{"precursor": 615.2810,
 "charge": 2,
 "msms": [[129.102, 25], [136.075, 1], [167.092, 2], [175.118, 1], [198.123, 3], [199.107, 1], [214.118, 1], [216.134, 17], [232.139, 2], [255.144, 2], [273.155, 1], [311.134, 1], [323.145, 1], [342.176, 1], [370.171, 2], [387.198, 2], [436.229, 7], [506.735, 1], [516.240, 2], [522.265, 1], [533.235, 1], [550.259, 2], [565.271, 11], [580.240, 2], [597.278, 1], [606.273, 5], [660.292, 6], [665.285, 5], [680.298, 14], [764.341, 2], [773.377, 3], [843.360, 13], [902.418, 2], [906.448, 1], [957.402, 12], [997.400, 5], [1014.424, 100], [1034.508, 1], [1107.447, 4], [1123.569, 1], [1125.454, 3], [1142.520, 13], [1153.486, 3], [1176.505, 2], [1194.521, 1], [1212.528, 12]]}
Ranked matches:
#1 SKGNYDEGFGR [99%]
Mods: none; Calculated mass: 1228.5473 Da; Share of listed intensity explained: 74%; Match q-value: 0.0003; Precursor neutral mass: 1228.547 Da; Order not fixed by the main ion series: G8-F9
Fragment assignments:
- y(9), 1014.42
- b(2), 216.13
- y(6), 680.30
- y(7), 843.36
- y(10), 1142.52
- y(8), 957.40
- y(5), 565.27
- y(4), 436.23
- precursor-H2O++, 606.27
- b(6), 665.29
- y(9)-NH3, 997.40
- b(2)-H2O, 198.12
- y(2), 232.14
- b(5), 550.26
- b(3)-H2O, 255.14
- b(4), 387.20
- b(4)-NH3, 370.17
- b(3), 273.16
- immonium Y, 136.08
- b(2)-NH3, 199.11
- y(1), 175.12
- a(5), 522.27
- b(5)-NH3, 533.24

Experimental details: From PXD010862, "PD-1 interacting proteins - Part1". In terms of species, the sample is from Mus musculus. Proteolytic enzyme: trypsin. Data acquired on Orbitrap Fusion Lumos. Peaks come from MaxQuant's processed lists, in which most multiply charged fragments are given as 1+.